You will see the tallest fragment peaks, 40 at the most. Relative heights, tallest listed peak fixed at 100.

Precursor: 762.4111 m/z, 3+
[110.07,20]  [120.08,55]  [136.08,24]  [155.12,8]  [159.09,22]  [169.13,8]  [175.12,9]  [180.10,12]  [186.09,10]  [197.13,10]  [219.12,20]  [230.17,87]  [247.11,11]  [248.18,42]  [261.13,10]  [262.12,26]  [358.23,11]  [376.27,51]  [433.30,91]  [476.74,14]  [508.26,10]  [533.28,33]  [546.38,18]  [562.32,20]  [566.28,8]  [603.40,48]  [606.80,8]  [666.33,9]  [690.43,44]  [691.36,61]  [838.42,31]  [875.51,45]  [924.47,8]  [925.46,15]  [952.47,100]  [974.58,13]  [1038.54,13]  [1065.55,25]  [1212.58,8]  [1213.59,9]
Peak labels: 120.08: imm. F | 186.09: int(GQ) | 219.12: int(M(ox)V-CO) | 230.17: whole tag | 247.11: int(M(ox)V) | 261.13: int(IM(ox)) | 262.12: int(FN) | 358.23: b1+ | 376.27: y1+ | 433.30: y2+ | 546.38: y3+ | 562.32: b3+ | 603.40: y4+ | 690.43: y5+ | 691.36: b4+ | 838.42: b5+ | 875.51: y7+ | 924.47: a6+ | 952.47: b6+ | 974.58: y8+ | 1065.55: b7+ | 1212.58: b8+ | 1213.59: b8+ iso1
Potential peptides:
- (tmt)-QGFEFNIM(ox)VVGQSGLGK(tmt), probability 0.99
Modifications: a TMT 6/10/11-plex tag on the N-terminus, oxidation on M8 and a TMT 6/10/11-plex tag on K17
Formula: C97[13C]8H167N23[15N]2O29S
Calculated monoisotopic mass: 2284.2291 Da
Precursor error: -7.7 ppm
Explained intensity: 75%
Organism: Mus musculus
Neutral mass: 2284.211 Da
Stretches of unproven order: G2-F3, G11-Q12

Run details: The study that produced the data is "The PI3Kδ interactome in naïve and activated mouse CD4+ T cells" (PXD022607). Sample: Mus musculus. Experimental condition: material: CD4+ T cell blasts; extract: streptavidin affinity purification; mixed: p110δ-AviTag vs control pull-down, unstimulated vs TCR-stimulated. The digestion used trypsin. Run on Q Exactive Plus, fragmented with HCD.